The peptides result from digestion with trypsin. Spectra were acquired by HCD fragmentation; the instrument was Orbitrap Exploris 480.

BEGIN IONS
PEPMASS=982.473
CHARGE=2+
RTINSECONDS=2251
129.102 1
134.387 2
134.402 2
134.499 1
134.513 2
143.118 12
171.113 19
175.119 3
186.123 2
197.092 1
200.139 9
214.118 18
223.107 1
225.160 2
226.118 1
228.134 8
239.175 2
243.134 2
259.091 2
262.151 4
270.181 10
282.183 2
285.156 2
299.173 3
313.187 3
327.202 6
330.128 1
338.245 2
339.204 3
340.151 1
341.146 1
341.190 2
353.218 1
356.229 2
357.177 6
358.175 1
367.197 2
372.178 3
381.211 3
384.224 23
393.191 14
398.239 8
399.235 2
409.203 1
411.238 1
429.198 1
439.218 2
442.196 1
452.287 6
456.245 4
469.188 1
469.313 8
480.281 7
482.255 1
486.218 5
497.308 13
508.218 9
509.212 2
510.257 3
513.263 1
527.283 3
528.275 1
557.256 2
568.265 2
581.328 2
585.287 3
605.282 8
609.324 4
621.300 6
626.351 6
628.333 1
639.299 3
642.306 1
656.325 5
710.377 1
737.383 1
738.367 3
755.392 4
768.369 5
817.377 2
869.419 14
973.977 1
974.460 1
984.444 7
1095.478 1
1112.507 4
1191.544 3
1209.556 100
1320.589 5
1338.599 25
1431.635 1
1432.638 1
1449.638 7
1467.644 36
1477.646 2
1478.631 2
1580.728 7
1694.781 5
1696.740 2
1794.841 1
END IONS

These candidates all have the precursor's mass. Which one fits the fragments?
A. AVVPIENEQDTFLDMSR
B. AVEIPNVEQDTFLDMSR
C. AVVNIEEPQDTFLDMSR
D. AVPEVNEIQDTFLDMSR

C fits best. The matched b and y ions number 12 for A, 10 for B, 21 for C and 10 for D.

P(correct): 99%
Matched peaks:
175.12 y1
262.15 y2
393.19 y3
508.22 y4
621.30 y5
768.37 y6
869.42 y7
984.44 y8
1112.51 y9
1209.56 y10
605.28 y10++
1338.60 y11
1467.64 y12
1580.73 y13
1694.78 y14
171.11 b2
270.18 b3
384.22 b4
497.31 b5
626.35 b6
755.39 b7
1095.48 y9-NH3
1191.54 y10-H2O
1320.59 y11-H2O
1449.64 y12-H2O
367.20 b4-NH3
480.28 b5-NH3
609.32 b6-NH3
737.38 b7-H2O
738.37 b7-NH3
143.12 a2
356.23 a4
469.31 a5
186.12 internal VN-CO
200.14 internal NI-CO
214.12 internal VN
226.12 internal PQ
228.13 internal NI
243.13 internal IE
259.09 internal EE
313.19 internal VVN
327.20 internal VNI
341.15 internal PQD
357.18 internal NIE
372.18 internal IEE
442.20 internal PQDT
456.25 internal VNIE
486.22 internal NIEE